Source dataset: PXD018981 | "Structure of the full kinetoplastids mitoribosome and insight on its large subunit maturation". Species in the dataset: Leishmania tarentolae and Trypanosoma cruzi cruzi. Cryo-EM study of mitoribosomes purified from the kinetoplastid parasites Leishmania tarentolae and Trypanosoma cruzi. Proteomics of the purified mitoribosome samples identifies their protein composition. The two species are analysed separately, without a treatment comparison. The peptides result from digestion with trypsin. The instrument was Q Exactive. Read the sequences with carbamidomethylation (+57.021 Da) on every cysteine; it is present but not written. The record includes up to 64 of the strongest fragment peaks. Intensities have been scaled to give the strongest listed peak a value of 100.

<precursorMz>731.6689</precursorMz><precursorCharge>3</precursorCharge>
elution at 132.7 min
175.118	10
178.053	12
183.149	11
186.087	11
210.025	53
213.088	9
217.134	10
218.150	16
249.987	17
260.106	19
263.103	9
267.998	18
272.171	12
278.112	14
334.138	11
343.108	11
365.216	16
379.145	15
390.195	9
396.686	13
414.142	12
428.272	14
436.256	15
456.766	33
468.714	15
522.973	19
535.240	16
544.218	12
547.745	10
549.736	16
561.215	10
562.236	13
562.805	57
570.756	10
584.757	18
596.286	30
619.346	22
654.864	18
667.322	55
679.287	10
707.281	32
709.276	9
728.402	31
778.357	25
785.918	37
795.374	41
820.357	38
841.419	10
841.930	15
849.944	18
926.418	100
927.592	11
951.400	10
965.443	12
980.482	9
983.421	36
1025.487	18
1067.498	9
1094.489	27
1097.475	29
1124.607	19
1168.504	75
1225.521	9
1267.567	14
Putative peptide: FGSDHYIYNAVMQACAFAK (prob. 99%)
Modified residues: only the fixed ones | Calculated mass: 2191.9819 Da | Error: +1.3 ppm | Matched intensity: 48% | Bond coverage: 13 of 18 | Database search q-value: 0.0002
Ions assigned: internal-NA (186.087), y2 (218.150), internal-MQ (260.106), internal-YN (278.112), y3 (365.216), internal-CAF (379.145), y4 (436.256), b5 (544.218), b10^2 (584.757), y5 (596.286), y6 (667.322), a6 (679.287), b6 (707.281), y7-NH3 (778.357), y7 (795.374), b7 (820.357), y8 (926.418), b8 (983.421), y9 (1025.487), b9 (1097.475), b10 (1168.504), b11 (1267.567)